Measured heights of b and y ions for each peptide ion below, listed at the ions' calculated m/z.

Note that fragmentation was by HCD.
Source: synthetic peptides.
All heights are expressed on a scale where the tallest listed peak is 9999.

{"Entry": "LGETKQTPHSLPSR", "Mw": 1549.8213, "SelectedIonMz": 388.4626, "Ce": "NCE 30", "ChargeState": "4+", "peak_mz": [171.113, 175.119, 180.106, 262.151, 300.155, 331.510, 348.693, 359.204, 379.706, 384.216, 397.219, 398.216, 401.203, 417.898, 447.743, 459.577, 460.913, 472.288, 479.920, 496.762, 511.773, 540.278, 559.320, 575.820, 626.344, 696.379, 793.432, 894.479, 1022.538], "intensity": [1300, 2199, 900, 800, 500, 100, 3100, 9799, 100, 600, 3501, 200, 200, 2800, 1000, 200, 200, 3100, 7997, 500, 1200, 600, 9999, 2400, 2500, 1800, 4299, 1300, 800], "ion": ["b2", "y1", "y3++", "y2", "b3", "b9+++", "y6++", "y3", "b7++", "y10+++", "y7++", "b11+++", "b4", "y11+++", "y8++", "b13+++", "y12+++", "y4", "y13+++", "b9++", "y9++", "b10++", "y5", "y10++", "y11++", "y6", "y7", "y8", "y9"]}

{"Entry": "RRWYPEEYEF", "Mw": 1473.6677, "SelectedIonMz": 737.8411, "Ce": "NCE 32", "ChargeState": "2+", "peak_mz": [166.086, 295.129, 313.210, 380.206, 444.727, 458.192, 499.289, 509.249, 590.780, 655.302, 662.352, 813.330, 888.448, 976.393, 1017.490, 1180.553, 1318.574], "intensity": [2099, 500, 1000, 500, 4599, 200, 400, 9999, 2900, 9101, 1300, 1500, 600, 400, 700, 200, 300], "ion": ["y1", "y2", "b2", "b5++", "b6++", "y3", "b3", "b7++", "b8++", "b9++", "b4", "y6", "b6", "y7", "b7", "b8", "y9"]}

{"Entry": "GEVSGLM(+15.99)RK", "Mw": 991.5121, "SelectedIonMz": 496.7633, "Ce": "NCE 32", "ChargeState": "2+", "peak_mz": [147.113, 187.071, 286.140, 303.214, 310.681, 354.197, 373.172, 403.731, 450.249, 468.253, 563.333, 620.355, 707.387, 806.455], "intensity": [300, 7201, 1899, 400, 800, 4399, 600, 5000, 800, 500, 500, 3999, 9999, 3200], "ion": ["y1", "b2", "b3", "y2", "y5++", "y6++", "b4", "y7++", "y3", "y8++", "y4", "y5", "y6", "y7"]}

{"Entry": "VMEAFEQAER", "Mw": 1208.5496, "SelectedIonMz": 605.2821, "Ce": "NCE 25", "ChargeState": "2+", "peak_mz": [175.119, 231.116, 304.162, 360.159, 375.199, 390.188, 431.196, 490.228, 503.257, 555.748, 578.264, 632.300, 707.307, 779.368, 835.365, 850.405, 906.403, 979.448, 1110.488], "intensity": [600, 5097, 600, 2400, 1000, 300, 1400, 900, 1600, 1800, 400, 3100, 200, 4699, 100, 5097, 100, 9999, 1000], "ion": ["y1", "b2", "y2", "b3", "y3", "y6++", "b4", "y8++", "y4", "y9++", "b5", "y5", "b6", "y6", "b7", "y7", "b8", "y8", "y9"]}

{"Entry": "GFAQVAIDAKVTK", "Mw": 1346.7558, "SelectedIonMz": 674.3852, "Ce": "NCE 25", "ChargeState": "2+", "peak_mz": [147.113, 205.097, 248.160, 276.134, 347.229, 404.193, 472.792, 475.324, 503.261, 536.822, 546.361, 572.340, 574.298, 645.874, 661.388, 687.382, 774.472, 802.409, 845.509, 873.446, 944.578, 1072.636, 1100.610, 1143.673, 1201.658], "intensity": [500, 1600, 1100, 1600, 500, 1800, 100, 300, 2199, 1600, 900, 4099, 1000, 300, 2500, 1000, 2900, 200, 9999, 100, 4699, 1100, 800, 700, 400], "ion": ["y1", "b2", "y2", "b3", "y3", "b4", "y9++", "y4", "b5", "y10++", "y5", "y11++", "b6", "y12++", "y6", "b7", "y7", "b8", "y8", "b9", "y9", "y10", "b11", "y11", "b12"]}